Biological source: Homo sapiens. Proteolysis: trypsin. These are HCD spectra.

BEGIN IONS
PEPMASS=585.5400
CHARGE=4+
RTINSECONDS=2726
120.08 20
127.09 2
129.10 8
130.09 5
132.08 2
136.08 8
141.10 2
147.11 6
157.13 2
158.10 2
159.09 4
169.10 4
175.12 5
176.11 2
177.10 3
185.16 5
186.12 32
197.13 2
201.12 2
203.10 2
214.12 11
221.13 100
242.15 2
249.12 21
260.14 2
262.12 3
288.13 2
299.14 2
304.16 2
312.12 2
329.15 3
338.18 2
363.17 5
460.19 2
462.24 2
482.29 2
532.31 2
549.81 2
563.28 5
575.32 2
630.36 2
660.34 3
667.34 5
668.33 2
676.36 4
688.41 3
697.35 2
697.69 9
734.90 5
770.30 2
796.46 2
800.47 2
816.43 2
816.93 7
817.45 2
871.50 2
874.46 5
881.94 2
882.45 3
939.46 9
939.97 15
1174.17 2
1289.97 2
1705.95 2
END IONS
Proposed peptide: TFNVDMYEEIHRKLSEATR
Confidence: 0.99
Modified residues: none
Mass error: -2.9 ppm
Explained intensity: 70%
Cleavages seen: 9 of 18
Source protein: COP9 signalosome complex subunit 1 (GPS1, Q13098)
Measured neutral mass: 2338.131 Da
Order taken from the database: T1-F2, E8-K13, S15-T18
Identified fragments: 120.08 = imm(F), 136.08 = imm(Y), 175.12 = y1, 186.12 = internal NV-28, 201.12 = internal LS, 214.12 = internal NV, 221.13 = a2, 249.12 = b2, 262.12 = internal FN, 329.15 = internal NVD, 363.17 = b3, 460.19 = internal NVDM, 462.24 = b4, 563.28 = y5, 676.36 = y6, 697.69 = y17(3+), 734.90 = y12(2+), 816.43 = y13(2+), 881.94 = y14(2+), 882.45 = y14(2+) iso1, 939.46 = y15(2+), 939.97 = y15(2+) iso1